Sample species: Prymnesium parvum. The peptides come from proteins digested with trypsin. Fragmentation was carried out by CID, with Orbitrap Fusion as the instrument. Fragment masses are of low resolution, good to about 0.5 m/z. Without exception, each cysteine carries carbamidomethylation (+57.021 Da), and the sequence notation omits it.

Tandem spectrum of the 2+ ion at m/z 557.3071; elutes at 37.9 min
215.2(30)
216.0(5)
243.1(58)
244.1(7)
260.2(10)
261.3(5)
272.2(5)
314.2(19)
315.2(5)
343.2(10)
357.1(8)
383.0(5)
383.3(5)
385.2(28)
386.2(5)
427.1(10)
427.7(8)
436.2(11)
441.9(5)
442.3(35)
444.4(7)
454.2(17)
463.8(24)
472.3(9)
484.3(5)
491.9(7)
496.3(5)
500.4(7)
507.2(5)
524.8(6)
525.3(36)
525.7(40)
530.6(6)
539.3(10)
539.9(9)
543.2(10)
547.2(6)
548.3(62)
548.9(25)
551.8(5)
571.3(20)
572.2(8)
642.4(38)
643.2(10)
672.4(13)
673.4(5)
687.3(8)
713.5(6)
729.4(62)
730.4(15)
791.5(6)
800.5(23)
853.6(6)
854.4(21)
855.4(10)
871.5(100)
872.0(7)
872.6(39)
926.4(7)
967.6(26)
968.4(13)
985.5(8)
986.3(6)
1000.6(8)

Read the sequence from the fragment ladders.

The precursor at m/z 557.3071 with charge 2+ has a neutral mass of 1112.600 Da.

Start at 19.018 (water plus a proton) and follow the y series from the C-terminus:
y? 442.3: +423.3 = a gap that this step does not resolve
y? 571.3: +129.0 = E
y? 642.4: +71.1 = A
y? 729.4: +87.0 = S
y? 800.5: +71.1 = A
y? 871.5: +71.0 = A
y? 1000.6: +129.1 = E
Subtracting the last y ion from MH+: 113.0 = L/I

In the b series, reading runs from the N-terminus and begins at a proton (1.007):
b2 243.1: +242.1 = a gap that may be E + L/I, or K/Q + N (this step gives no order)
b3 314.2: +71.1 = A
b4 385.2: +71.0 = A
b5 472.3: +87.1 = S
b6 543.2: +70.9 = A
b7 672.4: +129.2 = E
b? 967.6: +295.2 = a gap that this step does not resolve
Step from the last b ion to MH+ less water: 128.0 = K/Q

The steps fix LEAASAE(295.2 Da)(K/Q), where a mass stands for residues that they leave open. Any L could be I.

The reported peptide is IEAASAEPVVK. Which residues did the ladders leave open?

295.2 Da is PVV, whose residues add up to 295.190.
The peptide's calculated mass is 1112.608 Da.

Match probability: 99%
Peak labels: {"442.3": "y4", "571.3": "y5", "642.4": "y6", "729.4": "y7", "800.5": "y8", "871.5": "y9", "436.2": "y9^2", "1000.6": "y10", "243.1": "b2", "314.2": "b3", "385.2": "b4", "472.3": "b5", "543.2": "b6", "672.4": "b7", "967.6": "b10", "853.6": "y9-18", "454.2": "b5-18", "525.3": "b6-18", "215.2": "a2", "357.1": "a4", "548.3": "p-18^2", "386.2": "b4 M+1", "572.2": "y5 M+1", "643.2": "y6 M+1", "673.4": "b7 M+1", "730.4": "y7 M+1", "968.4": "b10 M+1"}